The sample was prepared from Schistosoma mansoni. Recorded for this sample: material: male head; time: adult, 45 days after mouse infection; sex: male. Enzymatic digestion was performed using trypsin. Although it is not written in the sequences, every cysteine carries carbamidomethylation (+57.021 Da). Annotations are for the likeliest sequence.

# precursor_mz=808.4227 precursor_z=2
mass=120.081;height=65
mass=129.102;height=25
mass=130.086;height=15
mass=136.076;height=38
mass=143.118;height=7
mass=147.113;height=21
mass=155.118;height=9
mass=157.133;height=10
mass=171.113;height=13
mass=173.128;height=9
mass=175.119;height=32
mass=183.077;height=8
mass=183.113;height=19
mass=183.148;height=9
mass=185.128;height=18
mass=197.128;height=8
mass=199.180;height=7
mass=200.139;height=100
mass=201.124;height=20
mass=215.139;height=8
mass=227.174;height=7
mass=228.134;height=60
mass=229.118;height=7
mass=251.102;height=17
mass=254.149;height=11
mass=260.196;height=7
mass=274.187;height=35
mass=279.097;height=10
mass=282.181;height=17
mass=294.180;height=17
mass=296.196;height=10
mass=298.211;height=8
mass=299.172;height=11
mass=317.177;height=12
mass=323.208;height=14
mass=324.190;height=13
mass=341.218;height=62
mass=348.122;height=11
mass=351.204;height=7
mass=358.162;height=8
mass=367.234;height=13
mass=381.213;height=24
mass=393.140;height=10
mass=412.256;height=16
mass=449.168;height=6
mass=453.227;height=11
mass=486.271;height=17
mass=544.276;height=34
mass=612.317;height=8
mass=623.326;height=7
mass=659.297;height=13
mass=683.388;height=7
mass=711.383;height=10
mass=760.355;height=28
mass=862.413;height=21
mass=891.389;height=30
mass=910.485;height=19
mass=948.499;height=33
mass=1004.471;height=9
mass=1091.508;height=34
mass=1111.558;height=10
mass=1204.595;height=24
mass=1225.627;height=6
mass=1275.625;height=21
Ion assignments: [(147.113, "y1"), (294.180, "y2"), (381.213, "y3"), (544.276, "y4"), (659.297, "y5"), (760.355, "y6"), (891.389, "y7"), (1004.471, "y8"), (1091.508, "y9"), (1204.595, "y10"), (1275.625, "y11"), (228.134, "b2"), (341.218, "b3"), (412.256, "b4"), (129.102, "y1-18"), (130.086, "y1-17"), (323.208, "b3-18"), (324.190, "b3-17"), (200.139, "a2"), (157.133, "int(LA-28)"), (173.128, "int(LS-28)"), (183.113, "int(LS-18)"), (185.128, "int(LA)"), (199.180, "int(LL-28)"), (201.124, "int(LS)"), (227.174, "int(LL)"), (251.102, "int(YS)"), (279.097, "int(DY)"), (298.211, "int(LLA)"), (348.122, "int(MTD)"), (120.081, "imm F"), (136.076, "imm Y")]
Candidate peptides:
1. NLLALSLMTDYSFK (high, 99%)
Precursor error: -1.2 ppm
Bonds covered: 12 of 13
Taxon: Schistosoma mansoni